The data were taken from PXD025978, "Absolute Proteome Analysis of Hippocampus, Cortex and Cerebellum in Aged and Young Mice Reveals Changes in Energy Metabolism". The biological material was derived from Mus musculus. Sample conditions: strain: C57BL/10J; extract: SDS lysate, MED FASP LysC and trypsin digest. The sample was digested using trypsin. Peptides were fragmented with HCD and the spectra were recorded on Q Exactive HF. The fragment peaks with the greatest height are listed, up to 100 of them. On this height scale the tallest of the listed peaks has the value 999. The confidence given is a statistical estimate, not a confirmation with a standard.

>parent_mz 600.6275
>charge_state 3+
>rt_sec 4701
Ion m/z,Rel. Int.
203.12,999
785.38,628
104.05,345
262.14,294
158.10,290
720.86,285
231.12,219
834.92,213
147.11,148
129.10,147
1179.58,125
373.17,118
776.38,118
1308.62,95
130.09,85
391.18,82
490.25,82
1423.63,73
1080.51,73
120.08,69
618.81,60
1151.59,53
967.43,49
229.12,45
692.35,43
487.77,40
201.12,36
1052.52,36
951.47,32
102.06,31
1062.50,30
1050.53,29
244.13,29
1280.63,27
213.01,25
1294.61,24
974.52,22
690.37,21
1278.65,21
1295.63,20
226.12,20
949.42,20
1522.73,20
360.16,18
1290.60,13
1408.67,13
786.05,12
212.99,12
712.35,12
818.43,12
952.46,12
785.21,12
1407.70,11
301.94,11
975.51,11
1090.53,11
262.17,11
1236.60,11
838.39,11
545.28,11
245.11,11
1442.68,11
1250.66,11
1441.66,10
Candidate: MVEGFFDRGASIVEDK
Certainty: very strong
Elemental formula: C79H122N20O26S
Calculated mass: 1798.8560 Da
Mass error: +2.6 ppm
Share of listed intensity explained: 77%
Bond coverage: 13 of 15
From protein: Glutamate dehydrogenase 1, mitochondrial (Glud1, P26443)
Protein positions: 69-84
Explained peaks:
y1	147.11
y2	262.14
y3	391.18
y4	490.25
y6	690.37
y8	818.43
y9	974.52
y9++	487.77
y10++	545.28
y11++	618.81
y12++	692.35
y13++	720.86
y14++	785.38
y15++	834.92
b2	231.12
b3	360.16
y1-H2O	129.10
y1-NH3	130.09
y2-H2O	244.13
y2-NH3	245.11
y3-H2O	373.17
y13-NH3++	712.35
y14-H2O++	776.38
a2	203.12
internal SI	201.12
internal VE	229.12
E immonium	102.06
M immonium	104.05
F immonium	120.08